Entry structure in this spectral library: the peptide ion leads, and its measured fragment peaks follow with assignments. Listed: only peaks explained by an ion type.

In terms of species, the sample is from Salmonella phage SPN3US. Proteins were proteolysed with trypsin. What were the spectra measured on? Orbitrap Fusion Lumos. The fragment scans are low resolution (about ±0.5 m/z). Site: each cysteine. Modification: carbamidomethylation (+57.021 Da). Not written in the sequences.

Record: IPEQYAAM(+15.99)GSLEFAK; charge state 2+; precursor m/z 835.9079
(129.15 100) y1-18
(147.13 83) y1
(136.07 74) immonium Y
(183.18 69) a2
(211.19 62) b2
(826.98 58) precursor-18^2
(751.24 51) y7
(120.16 48) immonium F
(365.25 40) y3
(218.20 37) y2
(607.33 36) y5
(340.22 32) b3
(468.21 31) b4
Probability correct: 99%

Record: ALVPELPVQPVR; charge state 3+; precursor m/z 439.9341
(185.17 100) b2
(695.35 94) y6
(371.25 82) y3
(157.12 76) a2 or y1-18
(175.19 63) y1
(499.23 47) y4
(256.15 27) a3 or y2-18
(354.23 25) y3-17
(808.46 24) y7
(598.30 24) y5
(348.22 22) y6^2
(353.15 21) y3-18 or a4
(405.18 21) y7^2
Probability correct: 99%

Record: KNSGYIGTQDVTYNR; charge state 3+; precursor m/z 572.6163
(553.28 100) y4
(767.29 62) y6
(652.33 40) y5
(550.27 38) b5
(452.24 34) y3
(663.32 28) b6
(720.31 18) b7
(554.31 18) y4 isotope
(895.36 17) y7
(175.18 17) y1
(136.11 15) immonium Y
(878.41 14) y7-17
(439.33 14) y7-18^2
(1064.42 13) b10
(289.19 12) y2
(402.15 12) b8-18^2
(768.28 12) y6 isotope
(523.85 11) b10-18^2
(384.19 10) y6^2
(635.33 10) y5-17 or a6
(272.15 10) y2-17
(226.17 9) b2-17
(646.40 8) b6-17
(931.43 7) b9-18
(653.30 7) y5 isotope
(821.34 7) b8
(243.17 6) b2
(536.25 6) y4-17
(101.13 6) a1
(158.08 6) y1-17
(749.37 6) y6-18
(551.34 6) b5 isotope
(518.25 6) y9-18^2
(215.16 6) a2
(435.26 6) y3-17
(1053.46 6) y9
Probability correct: 99%